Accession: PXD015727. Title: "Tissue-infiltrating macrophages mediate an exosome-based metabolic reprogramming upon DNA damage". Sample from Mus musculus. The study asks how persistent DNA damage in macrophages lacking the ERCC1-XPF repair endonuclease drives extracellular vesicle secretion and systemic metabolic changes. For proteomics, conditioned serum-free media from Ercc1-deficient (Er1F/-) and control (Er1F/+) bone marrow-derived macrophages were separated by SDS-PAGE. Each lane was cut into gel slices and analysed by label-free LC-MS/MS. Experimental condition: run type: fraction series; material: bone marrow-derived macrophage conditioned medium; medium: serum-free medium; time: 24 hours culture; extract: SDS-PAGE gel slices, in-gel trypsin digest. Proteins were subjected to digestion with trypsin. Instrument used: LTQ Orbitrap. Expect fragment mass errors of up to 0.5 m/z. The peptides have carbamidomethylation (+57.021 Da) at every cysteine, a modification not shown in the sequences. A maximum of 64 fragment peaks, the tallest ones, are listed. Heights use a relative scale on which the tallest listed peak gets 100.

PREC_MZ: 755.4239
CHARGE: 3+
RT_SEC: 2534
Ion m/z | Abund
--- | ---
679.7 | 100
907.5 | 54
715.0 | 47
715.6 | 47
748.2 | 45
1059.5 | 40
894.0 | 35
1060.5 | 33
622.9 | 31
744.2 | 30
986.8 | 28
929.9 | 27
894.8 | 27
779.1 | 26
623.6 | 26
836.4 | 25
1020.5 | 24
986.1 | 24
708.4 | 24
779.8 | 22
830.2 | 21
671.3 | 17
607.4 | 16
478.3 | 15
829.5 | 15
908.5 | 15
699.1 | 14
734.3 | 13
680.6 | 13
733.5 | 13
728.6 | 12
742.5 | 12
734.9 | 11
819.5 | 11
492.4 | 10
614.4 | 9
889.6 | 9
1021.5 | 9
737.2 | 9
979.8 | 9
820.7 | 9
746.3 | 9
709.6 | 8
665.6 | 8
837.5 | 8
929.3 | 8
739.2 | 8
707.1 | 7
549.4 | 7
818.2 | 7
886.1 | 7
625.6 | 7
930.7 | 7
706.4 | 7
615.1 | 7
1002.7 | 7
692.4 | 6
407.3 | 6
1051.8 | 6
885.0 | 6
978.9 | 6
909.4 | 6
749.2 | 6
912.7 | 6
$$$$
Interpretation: GLHHKILLANFLAQTEALM[Oxidation]K
Match probability: 0.99
Modifications: oxidation on M19
Formula: C103H170N28O27S
Error: -0.5 ppm
Intensity explained: 53%
Peak annotations:
| m/z | ion |
|---|---|
| 407.3 | y3 |
| 478.3 | y4 |
| 492.4 | b9++ |
| 549.4 | b10++ |
| 607.4 | y5 |
| 622.9 | b11++ |
| 679.7 | b12++ |
| 708.4 | y6 |
| 709.6 | y6 isotope |
| 715.0 | b13++ |
| 733.5 | y13++ |
| 779.1 | b14++ |
| 829.5 | b15++ |
| 836.4 | y7 |
| 837.5 | y7 isotope |
| 885.0 | b16-H2O++ |
| 894.0 | b16++ |
| 907.5 | y8 |
| 908.5 | y8 isotope |
| 912.7 | b8 |
| 929.9 | b17++ |
| 978.9 | y17++ |
| 986.1 | b18++ |
| 1020.5 | y9 |
| 1021.5 | y9 isotope |
| 1059.5 | b19++ |